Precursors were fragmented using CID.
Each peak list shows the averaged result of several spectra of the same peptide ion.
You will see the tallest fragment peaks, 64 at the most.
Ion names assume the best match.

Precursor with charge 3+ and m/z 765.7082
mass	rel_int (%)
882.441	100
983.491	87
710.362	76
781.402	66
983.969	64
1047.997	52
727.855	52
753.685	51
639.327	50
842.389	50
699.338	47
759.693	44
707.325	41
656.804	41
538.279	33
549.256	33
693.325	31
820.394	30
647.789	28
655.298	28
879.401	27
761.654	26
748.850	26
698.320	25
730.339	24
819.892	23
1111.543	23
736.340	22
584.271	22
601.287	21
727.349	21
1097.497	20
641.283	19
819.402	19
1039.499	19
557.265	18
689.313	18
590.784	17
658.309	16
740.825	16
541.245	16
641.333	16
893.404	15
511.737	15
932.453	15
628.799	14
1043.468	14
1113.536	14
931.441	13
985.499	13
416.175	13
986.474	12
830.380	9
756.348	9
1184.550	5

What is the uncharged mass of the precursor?
2294.103 Da, found by subtracting 1.00728 from the m/z and multiplying the difference by 3.

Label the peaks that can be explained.
y4 (538.279); y5 (639.327); y6 (710.362); y7 (781.402); y8 (882.441); y9 (983.491); y10 (1111.543); y14(2+) (727.349); y16(2+) (819.402); y19(2+) (983.969); y20(2+) (1047.997); b4 (416.175); b6 (658.309); b8 (842.389); b11 (1097.497); b11(2+) (549.256); b12 (1184.550); b13(2+) (656.804); b14(2+) (707.325); b18(2+) (879.401); y6-NH3 (693.325); y11-H2O(2+) (590.784); y18-H2O(2+) (931.441); y20-NH3(2+) (1039.499); b6-NH3 (641.283); b10-H2O(2+) (511.737); b12-NH3(2+) (584.271); b13-H2O(2+) (647.789); b14-H2O(2+) (698.320); b15-H2O(2+) (748.850); b17-H2O(2+) (819.892); p-H2O(3+) (759.693); b17-H2O(2+) 13C (820.394)

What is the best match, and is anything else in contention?
AEQSNKPSPTGSQTTAATYEVK, very high, 99%

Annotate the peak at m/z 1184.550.
m/z 1184.550 is due to b12, that is, the first 12 residues (AEQSNKPSPTGS), charge 1+.

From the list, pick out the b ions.
b4, b6, b8, b11, b12, b13, b14 and b18.